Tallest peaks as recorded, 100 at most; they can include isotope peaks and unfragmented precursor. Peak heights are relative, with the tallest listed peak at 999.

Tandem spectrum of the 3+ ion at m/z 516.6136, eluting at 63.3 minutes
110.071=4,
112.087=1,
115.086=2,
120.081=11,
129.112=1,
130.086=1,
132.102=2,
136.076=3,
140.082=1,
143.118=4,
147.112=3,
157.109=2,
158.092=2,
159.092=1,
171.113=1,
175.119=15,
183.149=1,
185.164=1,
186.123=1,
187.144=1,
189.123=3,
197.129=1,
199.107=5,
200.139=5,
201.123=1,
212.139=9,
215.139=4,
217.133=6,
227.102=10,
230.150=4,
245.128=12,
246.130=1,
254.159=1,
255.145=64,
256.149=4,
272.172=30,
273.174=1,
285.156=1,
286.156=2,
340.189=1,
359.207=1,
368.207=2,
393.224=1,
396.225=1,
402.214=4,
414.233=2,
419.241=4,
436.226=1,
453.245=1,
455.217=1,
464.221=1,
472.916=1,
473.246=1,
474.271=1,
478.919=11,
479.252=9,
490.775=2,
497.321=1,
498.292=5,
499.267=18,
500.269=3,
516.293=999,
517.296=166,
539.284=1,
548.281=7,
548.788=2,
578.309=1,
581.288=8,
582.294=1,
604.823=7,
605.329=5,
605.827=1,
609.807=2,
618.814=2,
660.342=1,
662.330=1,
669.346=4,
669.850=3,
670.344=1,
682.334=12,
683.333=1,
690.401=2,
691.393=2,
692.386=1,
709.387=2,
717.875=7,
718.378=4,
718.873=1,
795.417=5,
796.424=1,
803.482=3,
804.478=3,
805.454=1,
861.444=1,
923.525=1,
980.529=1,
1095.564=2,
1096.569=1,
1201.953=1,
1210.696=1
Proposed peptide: IPELN(deam)GKLTGMAFR [almost certain]
PTMs: deamidation on N5; Chemical formula: C69H114N18O20S; Calculated mass: 1546.8177 Da; Mass error: +0.8 ppm; Matched intensity: 9%; Cleavages seen: 11 of 13; From protein: Glyceraldehyde-3-phosphate dehydrogenase (GAPDH, P04406); Location: 221-234; Taxon: Homo sapiens; Precursor neutral mass: 1546.819 Da; Order not fixed by the main ion series: G10-M11, A12-F13
Peak labels: 175.119 y1, 682.334 y6, 478.919 y13+++, 120.081 F immonium, 479.252 y13+++ isotope, 581.288 y5, 548.281 y10++, 604.823 y11++, 717.875 y13++, 795.417 y7, 605.329 y11++ isotope, 669.346 y12++, 718.378 y13++ isotope, 669.850 y12++ isotope, 548.788 y10++ isotope, 1095.564 y10, 414.233 int. LN(deam)GK, 490.775 y9++, 158.092 y1-NH3, 157.109 y1-H2O, 368.207 b7-H2O++, 683.333 y6 isotope, 455.217 int. PELN(deam), 796.424 y7 isotope, 129.112 R immonium, 1096.569 y10 isotope, 112.087 R-NH3 immonium, 660.342 y12-H2O++, 605.827 y11++ 2nd isotope, 539.284 y10-H2O++, 582.294 y5 isotope, 923.525 y8, 183.149 a2, 980.529 y9, 393.224 y3, 340.189 b3, 578.309 b11++

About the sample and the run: Sample: Homo sapiens. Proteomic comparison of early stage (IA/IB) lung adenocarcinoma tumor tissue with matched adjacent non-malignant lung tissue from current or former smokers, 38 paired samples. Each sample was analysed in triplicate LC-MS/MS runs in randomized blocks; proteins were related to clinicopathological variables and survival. The experiment used HCD for fragmentation.